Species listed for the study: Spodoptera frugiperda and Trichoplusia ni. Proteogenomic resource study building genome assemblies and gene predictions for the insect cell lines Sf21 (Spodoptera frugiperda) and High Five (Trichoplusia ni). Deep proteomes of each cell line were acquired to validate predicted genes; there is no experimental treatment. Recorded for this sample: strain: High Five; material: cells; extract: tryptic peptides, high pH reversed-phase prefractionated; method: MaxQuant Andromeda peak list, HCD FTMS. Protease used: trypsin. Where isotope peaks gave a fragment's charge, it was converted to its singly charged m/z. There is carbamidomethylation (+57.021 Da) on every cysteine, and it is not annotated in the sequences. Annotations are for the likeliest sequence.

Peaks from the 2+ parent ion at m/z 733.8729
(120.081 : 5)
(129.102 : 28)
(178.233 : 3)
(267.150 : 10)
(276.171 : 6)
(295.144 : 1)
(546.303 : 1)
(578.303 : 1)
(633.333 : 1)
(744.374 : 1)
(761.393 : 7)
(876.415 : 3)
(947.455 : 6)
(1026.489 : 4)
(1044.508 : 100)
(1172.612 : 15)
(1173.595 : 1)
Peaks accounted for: 120.081 = imm(F), 267.150 = a(2), 276.171 = FK internal, 295.144 = b(2), 546.303 = y(5), 633.333 = y(6), 744.374 = y(7)-NH3, 761.393 = y(7), 876.415 = y(8), 947.455 = y(9), 1026.489 = y(10)-H2O, 1044.508 = y(10), 1172.612 = y(11)
Assignment: FFKPADQSLSGNR
Estimated confidence: secure
Mods: none
Formula: C65H99N19O20
Calculated mass: 1465.7314 Da
Error: -0.1 ppm
Matched intensity: 83%
Protein: Nuclear pore complex protein Nup153 (LOC113506133, A0A7E5WVF1)
Location: 289-301
Protein's organism: Trichoplusia ni
Order not fixed by the main ion series: L9-R13